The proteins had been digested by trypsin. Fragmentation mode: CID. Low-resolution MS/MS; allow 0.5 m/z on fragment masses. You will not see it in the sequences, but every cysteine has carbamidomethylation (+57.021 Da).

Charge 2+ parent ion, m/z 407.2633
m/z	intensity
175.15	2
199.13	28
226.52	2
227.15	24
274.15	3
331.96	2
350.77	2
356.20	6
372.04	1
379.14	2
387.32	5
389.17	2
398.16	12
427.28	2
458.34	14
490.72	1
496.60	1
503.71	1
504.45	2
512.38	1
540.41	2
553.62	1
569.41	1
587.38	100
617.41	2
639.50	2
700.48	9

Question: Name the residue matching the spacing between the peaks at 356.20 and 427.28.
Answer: Spacing 71.08 -> alanine (A), residue mass 71.04.

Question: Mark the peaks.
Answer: 175.15 -> y1, 199.13 -> a2, 227.15 -> b2, 274.15 -> y2, 350.77 -> y6(2+), 356.20 -> b3, 387.32 -> y3, 398.16 -> p-H2O(2+), 427.28 -> b4, 458.34 -> y4, 540.41 -> b5, 587.38 -> y5, 700.48 -> y6

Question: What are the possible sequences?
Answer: ILEALVR (confidence 0.99)

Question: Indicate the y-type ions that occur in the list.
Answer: y1, y2, y3, y4, y5 and y6.

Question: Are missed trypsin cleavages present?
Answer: None present.

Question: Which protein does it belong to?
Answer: Uncharacterized hydrolase in edin-B 3'region (Q8GAX4), residues 152 to 158; the same sequence is also encoded elsewhere (other genes: 6).

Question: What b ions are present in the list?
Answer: b2, b3, b4 and b5.